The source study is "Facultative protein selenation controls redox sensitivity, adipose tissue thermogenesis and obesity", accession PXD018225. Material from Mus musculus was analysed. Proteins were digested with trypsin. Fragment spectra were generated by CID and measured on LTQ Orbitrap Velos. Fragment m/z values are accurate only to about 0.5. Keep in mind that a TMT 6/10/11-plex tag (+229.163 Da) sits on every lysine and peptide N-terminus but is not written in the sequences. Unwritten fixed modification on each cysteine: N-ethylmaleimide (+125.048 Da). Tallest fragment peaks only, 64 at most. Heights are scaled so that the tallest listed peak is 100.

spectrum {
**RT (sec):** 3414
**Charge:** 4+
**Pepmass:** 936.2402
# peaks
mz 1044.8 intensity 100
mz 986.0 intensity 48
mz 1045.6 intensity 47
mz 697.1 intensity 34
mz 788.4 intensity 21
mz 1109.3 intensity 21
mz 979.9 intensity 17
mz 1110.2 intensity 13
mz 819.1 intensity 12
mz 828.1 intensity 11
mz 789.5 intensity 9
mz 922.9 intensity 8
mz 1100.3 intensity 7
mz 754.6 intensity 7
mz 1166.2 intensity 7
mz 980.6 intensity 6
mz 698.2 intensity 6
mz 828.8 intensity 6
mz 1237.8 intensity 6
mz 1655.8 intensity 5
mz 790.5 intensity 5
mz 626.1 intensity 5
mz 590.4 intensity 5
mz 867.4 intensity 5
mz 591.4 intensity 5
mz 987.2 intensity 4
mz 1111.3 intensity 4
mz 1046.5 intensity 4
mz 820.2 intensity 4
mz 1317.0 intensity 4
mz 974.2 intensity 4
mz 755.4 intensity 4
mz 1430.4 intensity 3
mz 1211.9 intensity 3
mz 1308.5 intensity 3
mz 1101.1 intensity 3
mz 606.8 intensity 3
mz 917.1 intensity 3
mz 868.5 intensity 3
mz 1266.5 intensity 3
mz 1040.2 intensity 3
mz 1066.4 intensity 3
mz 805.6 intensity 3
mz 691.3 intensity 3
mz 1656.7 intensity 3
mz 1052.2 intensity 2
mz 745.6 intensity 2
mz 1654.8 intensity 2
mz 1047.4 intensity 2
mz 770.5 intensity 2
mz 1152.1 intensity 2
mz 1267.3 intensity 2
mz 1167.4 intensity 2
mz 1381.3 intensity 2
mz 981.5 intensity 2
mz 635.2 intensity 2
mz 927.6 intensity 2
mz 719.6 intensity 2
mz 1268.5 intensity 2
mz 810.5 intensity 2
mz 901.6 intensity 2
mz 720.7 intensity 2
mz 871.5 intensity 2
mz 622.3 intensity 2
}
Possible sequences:
* TASTPTPPQTGGSLEPQPNGESPQVAVIIRPDDR (60%)
Annotation:
m/z 1044.8: y19++
m/z 697.1: y19+++
m/z 1109.3: y20++
m/z 1237.8: y23++
m/z 986.0: y28+++
m/z 590.4: b4
m/z 788.4: b6
m/z 1654.8: b15
m/z 828.1: b15++
m/z 922.9: y17-H2O++
m/z 789.5: b6 M+1